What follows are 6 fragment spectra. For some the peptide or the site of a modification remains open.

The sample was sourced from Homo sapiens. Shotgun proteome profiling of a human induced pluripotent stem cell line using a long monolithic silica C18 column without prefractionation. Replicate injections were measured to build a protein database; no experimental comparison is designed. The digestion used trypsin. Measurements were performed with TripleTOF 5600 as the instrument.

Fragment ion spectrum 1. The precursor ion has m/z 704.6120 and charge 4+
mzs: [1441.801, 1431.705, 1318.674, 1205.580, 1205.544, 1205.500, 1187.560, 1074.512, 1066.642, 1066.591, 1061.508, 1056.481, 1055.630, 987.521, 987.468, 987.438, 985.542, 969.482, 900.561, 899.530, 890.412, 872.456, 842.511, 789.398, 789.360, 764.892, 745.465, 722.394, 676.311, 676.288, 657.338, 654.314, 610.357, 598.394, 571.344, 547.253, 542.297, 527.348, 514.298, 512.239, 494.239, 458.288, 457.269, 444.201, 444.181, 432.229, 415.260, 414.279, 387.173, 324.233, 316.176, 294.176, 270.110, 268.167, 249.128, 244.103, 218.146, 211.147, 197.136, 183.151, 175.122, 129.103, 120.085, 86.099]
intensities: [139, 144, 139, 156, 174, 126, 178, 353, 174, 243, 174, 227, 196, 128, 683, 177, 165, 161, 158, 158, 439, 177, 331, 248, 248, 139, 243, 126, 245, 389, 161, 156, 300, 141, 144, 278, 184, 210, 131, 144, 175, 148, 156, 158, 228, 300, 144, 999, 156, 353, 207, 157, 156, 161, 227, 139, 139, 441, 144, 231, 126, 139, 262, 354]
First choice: EFGAGPLFNQILPLLMSPTLEDQER, probability 90%
Mass error: -2.6 ppm | Cleavages seen: 11 of 24 | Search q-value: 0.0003
Interpreted peaks: 987.468 -> y8; 890.412 -> y7; 676.288 -> y5; 1074.512 -> y9; 547.253 -> y4; 789.360 -> y6; 444.181 -> b5-18; 1056.481 -> y9-18; 542.297 -> PLLMS internal; 494.239 -> y8^2; 1061.508 -> b10; 1205.544 -> y10; 268.167 -> GPL internal; 969.482 -> y8-18; 387.173 -> b4-18; 654.314 -> b7-18; 1431.705 -> y12; 764.892 -> y13^2; 175.122 -> y1

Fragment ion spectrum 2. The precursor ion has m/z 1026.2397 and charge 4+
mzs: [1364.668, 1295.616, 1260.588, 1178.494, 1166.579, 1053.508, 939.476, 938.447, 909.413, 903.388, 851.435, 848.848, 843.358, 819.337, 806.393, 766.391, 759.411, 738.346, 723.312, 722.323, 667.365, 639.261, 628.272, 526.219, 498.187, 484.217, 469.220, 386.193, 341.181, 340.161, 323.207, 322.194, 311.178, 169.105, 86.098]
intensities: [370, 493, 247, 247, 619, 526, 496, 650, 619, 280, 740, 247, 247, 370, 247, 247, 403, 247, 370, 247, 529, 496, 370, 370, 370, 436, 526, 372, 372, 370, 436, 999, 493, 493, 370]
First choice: EQGTVPGFIGFGTSQSDLGYVPAIQGAEEIDSLVDSDFR, probability 60%
Interpreted peaks: 322.194 -> y2; 851.435 -> y7; 938.447 -> y8; 1166.579 -> y10; 1053.508 -> y9; 639.261 -> y5; 1295.616 -> y11; 86.098 -> immonium L/I; 738.346 -> y6

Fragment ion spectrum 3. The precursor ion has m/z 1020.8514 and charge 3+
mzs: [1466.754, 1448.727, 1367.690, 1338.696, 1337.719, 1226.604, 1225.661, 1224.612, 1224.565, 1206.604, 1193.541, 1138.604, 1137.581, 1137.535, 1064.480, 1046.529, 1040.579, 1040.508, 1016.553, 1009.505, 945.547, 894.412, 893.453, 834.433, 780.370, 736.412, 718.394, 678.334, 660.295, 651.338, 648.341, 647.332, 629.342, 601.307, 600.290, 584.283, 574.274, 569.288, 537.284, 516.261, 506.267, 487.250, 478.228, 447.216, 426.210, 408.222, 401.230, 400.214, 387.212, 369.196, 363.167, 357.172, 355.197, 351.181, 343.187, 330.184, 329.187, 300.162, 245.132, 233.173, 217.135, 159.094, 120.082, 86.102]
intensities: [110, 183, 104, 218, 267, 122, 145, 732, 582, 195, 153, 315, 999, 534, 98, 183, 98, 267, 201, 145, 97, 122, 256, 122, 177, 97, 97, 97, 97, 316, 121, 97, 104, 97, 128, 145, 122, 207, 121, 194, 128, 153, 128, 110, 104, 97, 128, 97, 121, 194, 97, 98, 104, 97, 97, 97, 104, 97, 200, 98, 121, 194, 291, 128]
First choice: ISWFGSPTTSFLALSQLSPFLENFQSR, probability 90%
Mass error: -2.3 ppm | Cleavages seen: 10 of 26 | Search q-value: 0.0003
Interpreted peaks: 1137.581 -> y9; 1224.612 -> y10; 651.338 -> y5; 120.082 -> immonium F; 1040.508 -> y8; 1337.719 -> y11; 893.453 -> y7; 569.288 -> y9^2; 1206.604 -> y10-18; 369.196 -> b3-18; 516.261 -> b4-18; 159.094 -> immonium W; 1448.727 -> y12-17; 780.370 -> y6; 387.212 -> b3; 537.284 -> y4; 329.187 -> LSQ internal; 601.307 -> PFLEN internal; 678.334 -> b6; 363.167 -> FQS internal

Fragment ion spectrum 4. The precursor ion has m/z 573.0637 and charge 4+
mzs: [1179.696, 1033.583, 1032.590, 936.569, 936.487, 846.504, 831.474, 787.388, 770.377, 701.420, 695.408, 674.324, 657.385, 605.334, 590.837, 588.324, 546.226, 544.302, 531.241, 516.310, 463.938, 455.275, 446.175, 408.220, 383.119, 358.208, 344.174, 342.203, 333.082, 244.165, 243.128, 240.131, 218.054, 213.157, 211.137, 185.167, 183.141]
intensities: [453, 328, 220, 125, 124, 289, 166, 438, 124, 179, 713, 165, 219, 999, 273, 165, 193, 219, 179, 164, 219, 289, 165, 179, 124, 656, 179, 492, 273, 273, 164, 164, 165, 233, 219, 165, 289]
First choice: VLELC[Carbamidomethyl]GDLPIFWLKPTYPK, probability 90%
Mass error: -1.0 ppm | Cleavages seen: 7 of 18 | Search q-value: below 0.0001
Interpreted peaks: 605.334 -> y5; 695.408 -> y11^2; 358.208 -> y6-18^2; 342.203 -> b3; 846.504 -> y7; 244.165 -> y2; 213.157 -> b2; 1032.590 -> y8; 463.938 -> y11^3; 185.167 -> a2; 446.175 -> LC[Carbamidomethyl]GD internal

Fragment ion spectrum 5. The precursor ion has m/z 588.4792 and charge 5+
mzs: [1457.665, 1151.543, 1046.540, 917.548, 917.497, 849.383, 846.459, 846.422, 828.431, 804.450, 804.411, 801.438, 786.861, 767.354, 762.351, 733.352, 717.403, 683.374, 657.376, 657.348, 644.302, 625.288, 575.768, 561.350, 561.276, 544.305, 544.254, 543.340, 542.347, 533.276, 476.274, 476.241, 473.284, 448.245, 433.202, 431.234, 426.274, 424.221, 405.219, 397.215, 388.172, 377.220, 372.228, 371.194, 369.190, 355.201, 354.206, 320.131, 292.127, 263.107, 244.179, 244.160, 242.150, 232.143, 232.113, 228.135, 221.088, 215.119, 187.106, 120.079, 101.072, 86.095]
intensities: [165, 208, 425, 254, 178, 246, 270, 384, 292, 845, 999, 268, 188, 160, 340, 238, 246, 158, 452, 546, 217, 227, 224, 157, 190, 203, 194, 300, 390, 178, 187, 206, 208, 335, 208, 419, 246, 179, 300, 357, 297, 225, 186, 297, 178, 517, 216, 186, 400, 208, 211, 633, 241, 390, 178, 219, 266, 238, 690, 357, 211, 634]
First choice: DVLC[Carbamidomethyl]VQIAGLC[Carbamidomethyl]HDLGHGPFSHMFDGR, probability 90%
Mass error: +4.2 ppm | Cleavages seen: 9 of 25 | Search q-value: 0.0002
Interpreted peaks: 187.106 -> a2; 86.095 -> immonium L/I; 232.143 -> y2; 120.079 -> immonium F; 762.351 -> y6; 828.431 -> b7; 849.383 -> y7; 215.119 -> y2-17; 625.288 -> y5; 575.768 -> y10^2; 644.302 -> y11^2; 101.072 -> immonium Q; 786.861 -> y14^2; 1457.665 -> y13

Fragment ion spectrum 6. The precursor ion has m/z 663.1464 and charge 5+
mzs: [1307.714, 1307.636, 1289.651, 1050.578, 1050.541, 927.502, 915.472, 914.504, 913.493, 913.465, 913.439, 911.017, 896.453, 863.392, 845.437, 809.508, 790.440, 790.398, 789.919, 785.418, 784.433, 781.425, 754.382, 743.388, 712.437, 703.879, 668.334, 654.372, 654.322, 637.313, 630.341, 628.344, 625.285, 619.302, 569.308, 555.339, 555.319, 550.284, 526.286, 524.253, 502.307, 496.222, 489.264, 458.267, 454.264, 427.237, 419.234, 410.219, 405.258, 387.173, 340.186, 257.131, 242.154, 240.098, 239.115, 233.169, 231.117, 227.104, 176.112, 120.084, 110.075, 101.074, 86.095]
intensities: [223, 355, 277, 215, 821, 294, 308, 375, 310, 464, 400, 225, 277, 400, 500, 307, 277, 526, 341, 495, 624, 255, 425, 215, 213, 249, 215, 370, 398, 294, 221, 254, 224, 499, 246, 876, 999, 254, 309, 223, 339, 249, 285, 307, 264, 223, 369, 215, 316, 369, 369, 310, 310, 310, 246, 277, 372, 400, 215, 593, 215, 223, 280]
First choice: FTVAMSPELIQQFLQATVSGLHETQPPSVR, probability 90%
Mass error: -1.9 ppm | Cleavages seen: 10 of 29 | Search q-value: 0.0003
Interpreted peaks: 555.319 -> y5; 1050.541 -> y9; 784.433 -> y7; 845.437 -> y16-17^2; 619.302 -> b6-18; 913.465 -> y8; 863.392 -> b8; 231.117 -> b2-18; 340.186 -> PEL internal; 387.173 -> AMSP internal; 419.234 -> b4; 789.919 -> y15^2; 458.267 -> y4; 637.313 -> b6; 86.095 -> immonium L/I; 896.453 -> y8-17; 1289.651 -> y12-18; 703.879 -> y13^2